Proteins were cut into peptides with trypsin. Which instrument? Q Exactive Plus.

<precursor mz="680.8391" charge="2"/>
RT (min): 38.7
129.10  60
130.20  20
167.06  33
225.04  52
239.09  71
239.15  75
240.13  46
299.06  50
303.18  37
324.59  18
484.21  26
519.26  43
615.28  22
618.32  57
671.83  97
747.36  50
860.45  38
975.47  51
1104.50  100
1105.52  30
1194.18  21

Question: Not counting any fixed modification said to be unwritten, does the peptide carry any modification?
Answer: No.

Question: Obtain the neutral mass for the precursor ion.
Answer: Using (m/z − 1.00728) × 2, the mass is 1359.664 Da.

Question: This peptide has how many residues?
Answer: Its length is 11 residues.

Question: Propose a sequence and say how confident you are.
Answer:
1. QKEDLEVSEQR (very strong, 99%)

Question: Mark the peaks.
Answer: y2 (303.18), y4 (519.26), y5 (618.32), y6 (747.36), y7 (860.45), y8 (975.47), y9 (1104.50), b2-H2O (239.15), b2-NH3 (240.13), b4-NH3 (484.21), parent-H2O(2+) (671.83)

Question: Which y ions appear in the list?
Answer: y2, y4, y5, y6, y7, y8 and y9.

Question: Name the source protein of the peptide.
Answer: WEB family protein At5g16730, chloroplastic (At5g16730, Q9LFE4), residues 385 to 395 (other genes whose proteins hold it: 2).

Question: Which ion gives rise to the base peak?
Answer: For m/z 1104.50, the assignment is y9: the last 9 residues (EDLEVSEQR), charge 1+.